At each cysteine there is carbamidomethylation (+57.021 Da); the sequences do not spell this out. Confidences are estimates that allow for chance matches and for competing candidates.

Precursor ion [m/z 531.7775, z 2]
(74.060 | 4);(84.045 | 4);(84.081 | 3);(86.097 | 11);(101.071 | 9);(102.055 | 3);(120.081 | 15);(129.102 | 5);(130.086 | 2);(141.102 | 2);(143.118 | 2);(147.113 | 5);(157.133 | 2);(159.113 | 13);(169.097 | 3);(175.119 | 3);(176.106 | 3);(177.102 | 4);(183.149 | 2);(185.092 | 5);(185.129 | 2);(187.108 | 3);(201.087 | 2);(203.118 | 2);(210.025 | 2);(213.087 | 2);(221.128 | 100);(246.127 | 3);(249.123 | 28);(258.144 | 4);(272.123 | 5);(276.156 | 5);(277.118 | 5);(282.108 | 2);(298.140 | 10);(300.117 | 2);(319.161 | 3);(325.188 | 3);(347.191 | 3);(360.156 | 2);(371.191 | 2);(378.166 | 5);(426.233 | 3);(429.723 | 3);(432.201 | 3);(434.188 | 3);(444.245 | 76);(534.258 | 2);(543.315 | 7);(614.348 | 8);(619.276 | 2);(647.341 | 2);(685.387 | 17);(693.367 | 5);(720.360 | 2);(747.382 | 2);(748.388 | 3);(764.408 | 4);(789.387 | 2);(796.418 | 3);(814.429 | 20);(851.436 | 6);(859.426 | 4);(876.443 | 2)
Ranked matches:
1. TFEAAVPAEK [confident]
Modified residues: none | Bonds covered: 8 of 9 | From protein: Methyltransferase type 11 (RAM_08200, A0A9R0NT32) | Location: 267-276 | Organism: Amycolatopsis mediterranei | Order not shown by the fragments: T1-F2
Peaks accounted for:
- 147.113: y1
- 276.156: y2
- 347.191: y3
- 444.245: y4
- 543.315: y5
- 614.348: y6
- 685.387: y7
- 814.429: y8
- 249.123: b2
- 378.166: b3
- 129.102: y1-18
- 130.086: y1-17
- 258.144: y2-18
- 426.233: y4-18
- 796.418: y8-18
- 360.156: b3-18
- 74.060: a1
- 221.128: a2
- 141.102: int(PA-28)
- 169.097: int(PA)
- 201.087: int(EA)
- 272.123: int(EAA)
- 277.118: int(FE)
- 298.140: int(PAE)
- 371.191: int(EAAV)
- 84.045: imm. E-18
- 84.081: imm. K-17
- 102.055: imm. E
- 120.081: imm. F

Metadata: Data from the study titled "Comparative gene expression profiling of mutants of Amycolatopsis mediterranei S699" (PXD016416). Material from Amycolatopsis mediterranei S699 was analysed. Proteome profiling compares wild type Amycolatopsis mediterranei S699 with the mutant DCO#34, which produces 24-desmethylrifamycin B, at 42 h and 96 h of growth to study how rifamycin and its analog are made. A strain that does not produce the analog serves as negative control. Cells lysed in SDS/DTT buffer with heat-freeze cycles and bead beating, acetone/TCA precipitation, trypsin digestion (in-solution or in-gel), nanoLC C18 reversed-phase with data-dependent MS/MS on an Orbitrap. Sample conditions: material: cells. The enzyme used for digestion was trypsin. Instrument used: Q Exactive.